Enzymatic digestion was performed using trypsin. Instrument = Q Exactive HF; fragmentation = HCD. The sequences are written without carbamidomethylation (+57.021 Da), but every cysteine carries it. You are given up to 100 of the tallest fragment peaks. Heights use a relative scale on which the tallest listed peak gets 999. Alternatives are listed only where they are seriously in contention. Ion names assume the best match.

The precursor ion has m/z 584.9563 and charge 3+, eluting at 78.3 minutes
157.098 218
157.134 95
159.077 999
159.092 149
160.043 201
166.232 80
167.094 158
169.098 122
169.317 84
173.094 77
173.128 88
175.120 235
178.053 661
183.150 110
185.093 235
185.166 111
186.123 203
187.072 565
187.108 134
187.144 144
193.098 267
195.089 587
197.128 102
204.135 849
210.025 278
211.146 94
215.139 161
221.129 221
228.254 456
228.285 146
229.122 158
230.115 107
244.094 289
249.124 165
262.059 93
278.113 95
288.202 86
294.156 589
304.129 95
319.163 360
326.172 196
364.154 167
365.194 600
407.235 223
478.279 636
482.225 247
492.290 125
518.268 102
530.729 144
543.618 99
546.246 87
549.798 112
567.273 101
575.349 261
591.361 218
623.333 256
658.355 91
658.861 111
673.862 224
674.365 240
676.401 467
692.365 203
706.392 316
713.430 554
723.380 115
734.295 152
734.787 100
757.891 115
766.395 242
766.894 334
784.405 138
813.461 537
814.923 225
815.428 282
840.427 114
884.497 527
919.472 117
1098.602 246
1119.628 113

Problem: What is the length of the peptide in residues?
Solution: It contains 16 residues.

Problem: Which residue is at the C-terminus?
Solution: It is arginine (R).

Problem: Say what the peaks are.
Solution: 175.120 -> y1, 575.349 -> y5, 676.401 -> y6, 813.461 -> y7, 407.235 -> y7++, 884.497 -> y8, 492.290 -> y9++, 1098.602 -> y10, 549.798 -> y10++, 623.333 -> y11++, 673.862 -> y12++, 187.072 -> b2, 244.094 -> b3, 186.123 -> y3-H2O++, 159.077 -> a2, 364.154 -> int TFD, 674.365 -> y12++ iso1

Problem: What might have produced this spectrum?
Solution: DAGYTFDVAHTSVLTR 99%

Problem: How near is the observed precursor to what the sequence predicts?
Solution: The m/z should be 584.9566 in theory, so the error is -0.5 ppm.

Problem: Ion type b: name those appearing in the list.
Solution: b2 and b3.

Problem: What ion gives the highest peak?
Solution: The m/z 159.077 peak is a2, meaning the first 2 residues (DA), charge 1+, minus CO.